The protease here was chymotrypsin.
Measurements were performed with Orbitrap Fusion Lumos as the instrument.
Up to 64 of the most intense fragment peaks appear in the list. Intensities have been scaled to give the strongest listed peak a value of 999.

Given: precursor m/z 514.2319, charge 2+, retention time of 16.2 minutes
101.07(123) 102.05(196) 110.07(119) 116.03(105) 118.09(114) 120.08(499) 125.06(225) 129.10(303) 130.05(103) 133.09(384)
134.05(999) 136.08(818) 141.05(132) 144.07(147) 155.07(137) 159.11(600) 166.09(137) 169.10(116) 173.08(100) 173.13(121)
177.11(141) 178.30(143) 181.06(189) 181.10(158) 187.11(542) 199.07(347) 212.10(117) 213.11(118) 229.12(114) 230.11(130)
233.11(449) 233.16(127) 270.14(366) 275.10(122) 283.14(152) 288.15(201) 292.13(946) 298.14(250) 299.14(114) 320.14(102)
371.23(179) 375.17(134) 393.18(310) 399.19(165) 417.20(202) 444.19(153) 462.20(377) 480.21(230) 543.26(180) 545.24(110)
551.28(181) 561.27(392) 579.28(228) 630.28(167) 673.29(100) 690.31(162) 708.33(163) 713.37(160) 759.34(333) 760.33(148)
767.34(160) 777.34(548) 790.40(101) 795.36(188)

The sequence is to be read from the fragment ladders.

Charge 2+ and m/z 514.2319 put the neutral mass of the precursor at 1026.449 Da.

y series | from C-terminus | start H2O + H+ (19.018):
y1 134.05: +115.03 = D
y2 233.11: +99.06 = V
y3 320.14: +87.03 = S
From the last y ion up to MH+: 707.32 = an unread stretch

Beginning at a proton (1.007), read the b ions from the N-terminus:
b2 292.13: +291.12 = a gap that may be Q + Y (this step gives no order)
b3 393.18: +101.05 = T
b4 480.21: +87.03 = S
b5 579.28: +99.07 = V
b6 708.33: +129.05 = E
b7 795.36: +87.03 = S
Step from the final b ion to the whole peptide (MH+ - H2O): 214.09 = a gap that may be D + V (this step gives no order)

Together the steps give [291.12 Da]TSVESVD, with each open stretch written as its mass.

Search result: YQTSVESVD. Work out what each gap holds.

YQ weighs 291.122, for the gap of 291.12.
Total: 1026.451 Da calculated, 1026.449 Da from the precursor.

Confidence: very strong
Fragment annotation: imm. Q 101.07, imm. E 102.05, y1-H2O 116.03, y1 134.05, imm. Y 136.08, internal-SV-CO 159.11, internal-SV-H2O 169.10, internal-SV 187.11, internal-QT-H2O 212.10, internal-VE 229.12, internal-QT 230.11, y2 233.11, internal-TSV-H2O 270.14, b2-NH3 275.10, internal-TSV 288.15, b2 292.13, y3 320.14, b3-H2O 375.17, b3 393.18, internal-TSVE 417.20, b4-H2O 462.20, b4 480.21, a5 551.28, b5-H2O 561.27, b5 579.28, b6-H2O 690.31, b6 708.33, b7-H2O 777.34, b7 795.36